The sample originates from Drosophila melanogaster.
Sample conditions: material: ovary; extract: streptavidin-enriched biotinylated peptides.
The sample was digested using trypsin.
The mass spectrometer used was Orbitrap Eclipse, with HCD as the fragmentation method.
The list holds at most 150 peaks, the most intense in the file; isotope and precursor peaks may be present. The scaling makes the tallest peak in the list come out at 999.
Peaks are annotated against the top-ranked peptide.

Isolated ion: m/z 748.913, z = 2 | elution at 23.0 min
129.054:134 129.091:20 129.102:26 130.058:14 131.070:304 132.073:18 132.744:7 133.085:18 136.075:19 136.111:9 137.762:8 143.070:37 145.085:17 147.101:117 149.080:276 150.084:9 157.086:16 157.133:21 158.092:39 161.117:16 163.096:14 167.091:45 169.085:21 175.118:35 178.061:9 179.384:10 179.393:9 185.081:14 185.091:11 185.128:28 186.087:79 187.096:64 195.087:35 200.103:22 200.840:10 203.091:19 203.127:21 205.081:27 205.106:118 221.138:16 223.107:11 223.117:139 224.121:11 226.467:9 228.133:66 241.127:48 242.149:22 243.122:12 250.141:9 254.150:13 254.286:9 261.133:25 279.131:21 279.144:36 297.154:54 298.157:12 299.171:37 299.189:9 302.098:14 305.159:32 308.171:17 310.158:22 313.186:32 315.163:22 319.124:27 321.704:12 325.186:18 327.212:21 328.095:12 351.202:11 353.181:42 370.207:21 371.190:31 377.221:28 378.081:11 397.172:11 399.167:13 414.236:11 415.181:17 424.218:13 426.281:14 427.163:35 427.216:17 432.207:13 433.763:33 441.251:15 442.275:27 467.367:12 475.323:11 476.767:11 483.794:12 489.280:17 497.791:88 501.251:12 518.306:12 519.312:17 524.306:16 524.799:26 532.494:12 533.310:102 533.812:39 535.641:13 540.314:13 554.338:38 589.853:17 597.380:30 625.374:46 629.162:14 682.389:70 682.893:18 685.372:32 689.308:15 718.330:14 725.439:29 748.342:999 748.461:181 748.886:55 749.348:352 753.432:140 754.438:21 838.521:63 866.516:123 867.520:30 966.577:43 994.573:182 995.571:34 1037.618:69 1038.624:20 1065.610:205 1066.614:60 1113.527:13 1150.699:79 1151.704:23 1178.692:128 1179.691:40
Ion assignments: {"205.08": "y2", "299.17": "internal-VQA", "302.10": "y3-NH3", "313.19": "internal-AQL", "319.12": "y3", "327.21": "b3", "370.21": "internal-QLQ", "377.22": "b7²⁺", "415.18": "y4-NH3", "426.28": "b4", "432.21": "y4", "433.76": "b8²⁺", "489.28": "b9-NH3²⁺", "497.79": "b9²⁺", "524.31": "b10-H2O²⁺", "524.80": "b10-NH3²⁺", "533.31": "b10²⁺", "533.81": "b10²⁺ isotope", "554.34": "b5", "589.85": "b11²⁺", "597.38": "a6", "625.37": "b6", "682.39": "b13²⁺", "682.89": "b13²⁺ isotope", "725.44": "a7", "753.43": "b7", "754.44": "b7 isotope", "838.52": "a8", "866.52": "b8", "867.52": "b8 isotope", "966.58": "a9", "994.57": "b9", "995.57": "b9 isotope", "1037.62": "a10", "1038.62": "a10 isotope", "1065.61": "b10", "1066.61": "b10 isotope", "1150.70": "a11", "1151.70": "a11 isotope", "1178.69": "b11", "1179.69": "b11 isotope"}
Best match: LGRVQAQLQALNAD (confidence 0.99)
Modifications: none | Chemical formula: C63H109N21O21 | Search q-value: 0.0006 | Specificity: one end was not made by the enzyme